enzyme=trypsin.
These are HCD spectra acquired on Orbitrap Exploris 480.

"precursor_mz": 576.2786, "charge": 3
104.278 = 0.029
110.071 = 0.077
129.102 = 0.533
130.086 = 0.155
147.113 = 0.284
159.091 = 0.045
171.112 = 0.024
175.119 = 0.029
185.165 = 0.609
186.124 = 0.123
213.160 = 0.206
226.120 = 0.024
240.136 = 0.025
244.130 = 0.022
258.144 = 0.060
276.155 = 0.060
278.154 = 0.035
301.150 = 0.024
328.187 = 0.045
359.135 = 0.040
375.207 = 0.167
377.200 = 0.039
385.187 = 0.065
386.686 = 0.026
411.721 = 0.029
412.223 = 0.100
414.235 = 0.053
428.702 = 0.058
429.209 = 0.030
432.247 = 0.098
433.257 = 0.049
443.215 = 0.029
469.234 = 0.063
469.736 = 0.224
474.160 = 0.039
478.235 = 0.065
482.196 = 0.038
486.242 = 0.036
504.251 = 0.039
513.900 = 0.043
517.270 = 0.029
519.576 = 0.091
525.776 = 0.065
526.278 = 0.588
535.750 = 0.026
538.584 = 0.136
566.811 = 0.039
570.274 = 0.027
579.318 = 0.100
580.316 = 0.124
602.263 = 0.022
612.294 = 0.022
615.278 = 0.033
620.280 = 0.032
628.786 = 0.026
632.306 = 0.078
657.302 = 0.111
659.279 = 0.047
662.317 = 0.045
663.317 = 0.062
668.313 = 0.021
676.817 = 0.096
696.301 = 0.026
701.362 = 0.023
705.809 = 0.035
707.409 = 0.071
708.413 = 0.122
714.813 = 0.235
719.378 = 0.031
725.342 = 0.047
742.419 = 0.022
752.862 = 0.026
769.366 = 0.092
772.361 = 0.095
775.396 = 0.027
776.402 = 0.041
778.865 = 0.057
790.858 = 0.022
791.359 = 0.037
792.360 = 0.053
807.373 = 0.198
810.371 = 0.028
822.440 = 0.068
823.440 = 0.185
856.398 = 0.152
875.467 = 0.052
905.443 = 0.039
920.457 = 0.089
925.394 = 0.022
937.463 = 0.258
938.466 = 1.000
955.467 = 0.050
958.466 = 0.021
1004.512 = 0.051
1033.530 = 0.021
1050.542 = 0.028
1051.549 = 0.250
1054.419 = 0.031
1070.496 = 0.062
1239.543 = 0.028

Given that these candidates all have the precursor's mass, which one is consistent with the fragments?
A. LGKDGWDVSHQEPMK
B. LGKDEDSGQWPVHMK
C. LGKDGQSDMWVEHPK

Chosen: A (LGKDGWDVSHQEPMK).

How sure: 99%
Explained peaks:
* 147.113 = y1
* 278.154 = y2
* 375.207 = y3
* 504.251 = y4
* 632.306 = y5
* 769.366 = y6
* 385.187 = y6++
* 856.398 = y7
* 428.702 = y7++
* 955.467 = y8
* 478.235 = y8++
* 1070.496 = y9
* 535.750 = y9++
* 628.786 = y10++
* 657.302 = y11++
* 714.813 = y12++
* 778.865 = y13++
* 519.576 = y13+++
* 807.373 = y14++
* 538.584 = y14+++
* 171.112 = b2
* 414.235 = b4
* 772.361 = b7
* 386.686 = b7++
* 958.466 = b9
* 612.294 = b11++
* 676.817 = b12++
* 725.342 = b13++
* 790.858 = b14++
* 129.102 = y1-H2O
* 130.086 = y1-NH3
* 486.242 = y4-H2O
* 615.278 = y5-NH3
* 937.463 = y8-H2O
* 469.234 = y8-H2O++
* 1239.543 = y10-NH3
* 620.280 = y10-NH3++
* 705.809 = y12-H2O++
* 570.274 = prec-H2O+++
* 301.150 = int GKD
* 359.135 = int DGW
* 474.160 = int DGWD
* 482.196 = int SHQE
* 110.071 = Imm-H
* 159.091 = Imm-W
* 791.359 = b14++ isotope
Likely interfering peptide: VLDDKFGVEK (2+), giving b2 213.160, y2 276.155, b3 328.187, y4 432.247, b4 443.215, y5 579.318, y6 707.409, b7 775.396, y7 822.440, y9 1050.542